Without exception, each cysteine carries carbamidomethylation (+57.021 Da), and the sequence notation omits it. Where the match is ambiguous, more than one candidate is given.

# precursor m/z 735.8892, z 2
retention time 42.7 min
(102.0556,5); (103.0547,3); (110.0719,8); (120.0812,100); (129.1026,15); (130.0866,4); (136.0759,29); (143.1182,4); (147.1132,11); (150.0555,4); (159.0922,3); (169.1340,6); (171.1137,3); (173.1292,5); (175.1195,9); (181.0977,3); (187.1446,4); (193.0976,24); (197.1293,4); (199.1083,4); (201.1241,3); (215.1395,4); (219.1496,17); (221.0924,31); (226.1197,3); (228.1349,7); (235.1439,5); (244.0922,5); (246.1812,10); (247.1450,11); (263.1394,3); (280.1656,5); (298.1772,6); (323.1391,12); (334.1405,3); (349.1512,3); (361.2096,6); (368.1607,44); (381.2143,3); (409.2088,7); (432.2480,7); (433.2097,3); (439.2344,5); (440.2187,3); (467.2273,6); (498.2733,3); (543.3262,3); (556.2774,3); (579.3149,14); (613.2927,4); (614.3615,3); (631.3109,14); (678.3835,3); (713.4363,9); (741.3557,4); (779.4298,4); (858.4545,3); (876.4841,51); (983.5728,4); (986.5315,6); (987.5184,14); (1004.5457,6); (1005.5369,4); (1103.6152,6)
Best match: GYFVQPTVFADVK
Assignment confidence: 0.99
Monoisotopic mass: 1469.7555 Da
Error: +5.7 ppm
Intensity explained: 79%
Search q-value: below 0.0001
Observed mass: 1469.764 Da
Residues the ladder does not order: G1-Y2
Peak annotations:
(102.0556,5) = ?; (103.0547,3) = ?; (110.0719,8) = ?; (120.0812,100) = Imm-F; (129.1026,15) = y1-H2O+; (130.0866,4) = y1-NH3+; (136.0759,29) = Imm-Y; (143.1182,4) = ?; (147.1132,11) = y1+; (150.0555,4) = ?; (159.0922,3) = ?; (169.1340,6) = ?; (171.1137,3) = int. PT-CO; (173.1292,5) = int. TV-CO; (175.1195,9) = ?; (181.0977,3) = int. PT-H2O; (187.1446,4) = ?; (193.0976,24) = a2+; (197.1293,4) = ?; (199.1083,4) = int. PT; (201.1241,3) = int. TV; (215.1395,4) = ?; (219.1496,17) = int. FV-CO; (221.0924,31) = b2+; (226.1197,3) = int. QP; (228.1349,7) = int. VQ; (235.1439,5) = ?; (244.0922,5) = ?; (246.1812,10) = y2+; (247.1450,11) = int. FV; (263.1394,3) = ?; (280.1656,5) = int. PTV-H2O; (298.1772,6) = int. PTV; (323.1391,12) = ?; (334.1405,3) = int. FAD; (349.1512,3) = ?; (361.2096,6) = y3+; (368.1607,44) = b3+; (381.2143,3) = y7-H2O++; (409.2088,7) = ?; (432.2480,7) = y4+; (433.2097,3) = int. VFAD; (439.2344,5) = a4+; (440.2187,3) = ?; (467.2273,6) = b4+; (498.2733,3) = ?; (543.3262,3) = ?; (556.2774,3) = ?; (579.3149,14) = y5+; (613.2927,4) = ?; (614.3615,3) = ?; (631.3109,14) = int. PTVFAD; (678.3835,3) = y6+; (713.4363,9) = ?; (741.3557,4) = ?; (779.4298,4) = y7+; (858.4545,3) = ?; (876.4841,51) = y8+; (983.5728,4) = ?; (986.5315,6) = y9-H2O+; (987.5184,14) = y9-NH3+; (1004.5457,6) = y9+; (1005.5369,4) = ?; (1103.6152,6) = y10+

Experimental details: Proteolytic enzyme: trypsin. Instrument of acquisition: Q Exactive HF.